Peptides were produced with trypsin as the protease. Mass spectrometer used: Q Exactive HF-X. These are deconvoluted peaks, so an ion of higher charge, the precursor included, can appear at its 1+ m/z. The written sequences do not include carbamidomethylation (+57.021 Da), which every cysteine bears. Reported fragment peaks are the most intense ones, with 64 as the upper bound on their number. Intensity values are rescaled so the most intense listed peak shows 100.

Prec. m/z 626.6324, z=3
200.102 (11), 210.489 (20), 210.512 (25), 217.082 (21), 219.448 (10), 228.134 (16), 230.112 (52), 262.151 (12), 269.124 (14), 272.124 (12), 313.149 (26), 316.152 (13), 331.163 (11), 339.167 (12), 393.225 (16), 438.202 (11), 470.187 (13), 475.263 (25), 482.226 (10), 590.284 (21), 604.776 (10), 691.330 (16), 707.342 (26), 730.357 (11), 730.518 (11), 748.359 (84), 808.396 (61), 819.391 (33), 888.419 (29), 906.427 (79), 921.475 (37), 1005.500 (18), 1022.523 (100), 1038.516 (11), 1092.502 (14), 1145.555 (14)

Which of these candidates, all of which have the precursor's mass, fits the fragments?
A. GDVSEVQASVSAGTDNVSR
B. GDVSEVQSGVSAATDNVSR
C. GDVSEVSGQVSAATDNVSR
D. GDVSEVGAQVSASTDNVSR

A, which is GDVSEVQASVSAGTDNVSR.

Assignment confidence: 99%
Annotation:
200.10  QA internal
217.08  SE internal
228.13  VQ internal
230.11  AGT internal
262.15  y2
272.12  b3
316.15  VSE internal
470.19  b5-H2O
475.26  y4
590.28  y5
691.33  y6
748.36  y7
819.39  y8
888.42  y9-H2O
906.43  y9
1005.50  y10
1145.56  y12-H2O